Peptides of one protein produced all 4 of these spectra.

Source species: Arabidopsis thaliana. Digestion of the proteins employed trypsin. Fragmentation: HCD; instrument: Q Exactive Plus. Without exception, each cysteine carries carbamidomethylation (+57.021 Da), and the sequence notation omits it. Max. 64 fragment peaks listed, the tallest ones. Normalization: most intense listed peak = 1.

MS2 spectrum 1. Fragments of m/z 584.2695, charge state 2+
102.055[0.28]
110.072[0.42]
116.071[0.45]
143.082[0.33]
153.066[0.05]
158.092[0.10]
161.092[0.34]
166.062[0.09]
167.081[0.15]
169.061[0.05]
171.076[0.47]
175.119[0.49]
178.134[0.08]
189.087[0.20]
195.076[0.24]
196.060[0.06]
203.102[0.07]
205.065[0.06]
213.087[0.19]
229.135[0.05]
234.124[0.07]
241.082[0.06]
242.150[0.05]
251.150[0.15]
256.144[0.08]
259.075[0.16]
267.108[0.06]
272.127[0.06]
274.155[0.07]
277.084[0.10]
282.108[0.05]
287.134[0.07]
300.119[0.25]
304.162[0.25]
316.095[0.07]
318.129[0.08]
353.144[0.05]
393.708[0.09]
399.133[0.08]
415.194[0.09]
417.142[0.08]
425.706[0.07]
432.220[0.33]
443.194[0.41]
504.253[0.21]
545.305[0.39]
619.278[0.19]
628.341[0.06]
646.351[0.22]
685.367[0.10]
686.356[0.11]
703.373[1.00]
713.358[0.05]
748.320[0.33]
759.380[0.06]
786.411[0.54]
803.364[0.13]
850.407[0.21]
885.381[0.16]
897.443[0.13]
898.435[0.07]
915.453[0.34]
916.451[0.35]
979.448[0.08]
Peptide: STEM[Oxidation]GTLQER - 0.99
Assignments:
703.373 → y6
786.411 → y7-CH4SO
175.119 → y1
171.076 → b2-H2O
545.305 → y4
916.451 → y8-CH4SO iso1
161.092 → a2
915.453 → y8-CH4SO
432.220 → y3
102.055 → immonium E
304.162 → y2
300.119 → b3-H2O
646.351 → y5
850.407 → y7
189.087 → b2
259.075 → EM[Oxidation]-H2O internal
277.084 → EM[Oxidation] internal
158.092 → y1-NH3
685.367 → y6-H2O
415.194 → y3-NH3
393.708 → y7-CH4SO++
979.448 → y8
318.129 → b3
425.706 → y7++
287.134 → y2-NH3
628.341 → y5-H2O
205.065 → M[Oxidation]G internal
242.150 → LQ internal

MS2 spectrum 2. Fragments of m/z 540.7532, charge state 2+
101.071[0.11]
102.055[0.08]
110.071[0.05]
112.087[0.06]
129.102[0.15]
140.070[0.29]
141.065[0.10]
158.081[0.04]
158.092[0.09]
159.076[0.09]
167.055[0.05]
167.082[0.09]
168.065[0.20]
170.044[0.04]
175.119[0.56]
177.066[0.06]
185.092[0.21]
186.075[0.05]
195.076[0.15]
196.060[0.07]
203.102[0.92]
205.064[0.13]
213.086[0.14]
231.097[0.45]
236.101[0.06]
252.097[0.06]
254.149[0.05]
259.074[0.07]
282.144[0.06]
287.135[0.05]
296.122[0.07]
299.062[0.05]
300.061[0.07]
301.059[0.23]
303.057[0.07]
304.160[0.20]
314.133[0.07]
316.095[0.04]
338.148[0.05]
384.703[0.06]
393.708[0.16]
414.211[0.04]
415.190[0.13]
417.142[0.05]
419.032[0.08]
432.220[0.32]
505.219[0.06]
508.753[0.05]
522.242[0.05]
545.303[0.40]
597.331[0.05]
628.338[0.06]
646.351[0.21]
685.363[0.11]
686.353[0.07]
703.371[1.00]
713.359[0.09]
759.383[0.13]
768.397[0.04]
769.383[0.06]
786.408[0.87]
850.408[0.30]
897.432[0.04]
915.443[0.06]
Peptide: TEM[Oxidation]GTLQER - 0.99
Assignments:
703.371 → y6
203.102 → a2
786.408 → y7-CH4SO
175.119 → y1
231.097 → b2
545.303 → y4
432.220 → y3
850.408 → y7
646.351 → y5
304.160 → y2
213.086 → b2-H2O
415.190 → y3-NH3
205.064 → M[Oxidation]G internal
685.363 → y6-H2O
101.071 → immonium Q
141.065 → GT-H2O internal
159.076 → GT internal
158.092 → y1-NH3
102.055 → immonium E
314.133 → b3-CH4SO
112.087 → immonium R-NH3
628.338 → y5-H2O
417.142 → b4-H2O
287.135 → y2-NH3
508.753 → p-CH4SO++
414.211 → y3-H2O

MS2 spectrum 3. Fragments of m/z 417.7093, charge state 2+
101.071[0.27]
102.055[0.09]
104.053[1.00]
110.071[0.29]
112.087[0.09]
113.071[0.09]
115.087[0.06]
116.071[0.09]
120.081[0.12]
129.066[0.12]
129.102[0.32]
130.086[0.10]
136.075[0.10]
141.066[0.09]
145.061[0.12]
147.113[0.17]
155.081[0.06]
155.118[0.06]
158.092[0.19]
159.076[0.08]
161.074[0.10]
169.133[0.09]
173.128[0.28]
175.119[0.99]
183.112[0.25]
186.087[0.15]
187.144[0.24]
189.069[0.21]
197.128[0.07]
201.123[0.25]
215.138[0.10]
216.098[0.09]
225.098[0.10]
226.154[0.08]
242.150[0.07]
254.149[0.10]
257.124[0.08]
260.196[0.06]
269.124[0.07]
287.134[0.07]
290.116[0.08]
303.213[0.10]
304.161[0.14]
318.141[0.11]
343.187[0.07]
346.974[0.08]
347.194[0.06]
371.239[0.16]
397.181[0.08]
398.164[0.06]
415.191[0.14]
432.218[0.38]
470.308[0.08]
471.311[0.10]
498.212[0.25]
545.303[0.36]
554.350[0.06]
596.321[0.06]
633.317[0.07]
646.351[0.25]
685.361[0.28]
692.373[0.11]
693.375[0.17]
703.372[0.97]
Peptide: MGTLQER - 0.99
Assignments:
104.053 → immonium M
175.119 → y1
703.372 → y6
432.218 → y3
545.303 → y4
685.361 → y6-H2O
101.071 → immonium Q
646.351 → y5
187.144 → TL-CO internal
189.069 → b2
158.092 → y1-NH3
415.191 → y3-NH3
304.161 → y2
161.074 → a2
215.138 → TL internal
141.066 → GT-H2O internal
102.055 → immonium E
112.087 → immonium R-NH3
159.076 → GT internal
290.116 → b3
343.187 → y6-H2O++
197.128 → TL-H2O internal
242.150 → LQ internal
287.134 → y2-NH3

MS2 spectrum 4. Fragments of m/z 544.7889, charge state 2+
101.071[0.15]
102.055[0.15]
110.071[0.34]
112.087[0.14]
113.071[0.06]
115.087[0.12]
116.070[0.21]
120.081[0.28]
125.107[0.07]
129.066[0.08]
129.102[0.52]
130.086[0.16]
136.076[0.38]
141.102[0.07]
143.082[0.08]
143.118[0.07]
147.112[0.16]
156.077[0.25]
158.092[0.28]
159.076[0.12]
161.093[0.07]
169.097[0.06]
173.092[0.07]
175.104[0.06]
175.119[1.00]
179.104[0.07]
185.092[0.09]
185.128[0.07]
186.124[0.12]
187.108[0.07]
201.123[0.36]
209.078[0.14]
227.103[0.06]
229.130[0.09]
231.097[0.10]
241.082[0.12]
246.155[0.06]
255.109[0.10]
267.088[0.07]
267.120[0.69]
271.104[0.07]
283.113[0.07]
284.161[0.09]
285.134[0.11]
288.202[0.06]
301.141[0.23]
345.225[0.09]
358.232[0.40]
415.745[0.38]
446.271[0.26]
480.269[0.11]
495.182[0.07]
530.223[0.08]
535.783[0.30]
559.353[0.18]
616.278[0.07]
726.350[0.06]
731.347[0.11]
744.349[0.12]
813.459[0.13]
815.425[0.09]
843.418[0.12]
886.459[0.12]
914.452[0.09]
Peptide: EEDRLTVAR - 0.99
Assignments:
175.119 → y1
358.232 → y6++
415.745 → y7++
535.783 → p-H2O++
158.092 → y1-NH3
446.271 → y4
559.353 → y5
102.055 → a1
112.087 → immonium R-NH3
813.459 → y7-NH3
744.349 → b6
241.082 → b2-H2O
843.418 → b7
886.459 → a8
480.269 → y8++
231.097 → a2
229.130 → y2-NH3
914.452 → b8
815.425 → a7
345.225 → y3
530.223 → b4
726.350 → b6-H2O
246.155 → y2

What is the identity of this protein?
ATP synthase subunit beta, chloroplastic (atpB, P19366).

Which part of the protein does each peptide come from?
STEMGTLQER (303-312), TEMGTLQER (304-312), MGTLQER (306-312), EEDRLTVAR (415-423).

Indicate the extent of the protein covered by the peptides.
The peptides cover 19 of the 498 residues, i.e. 4%.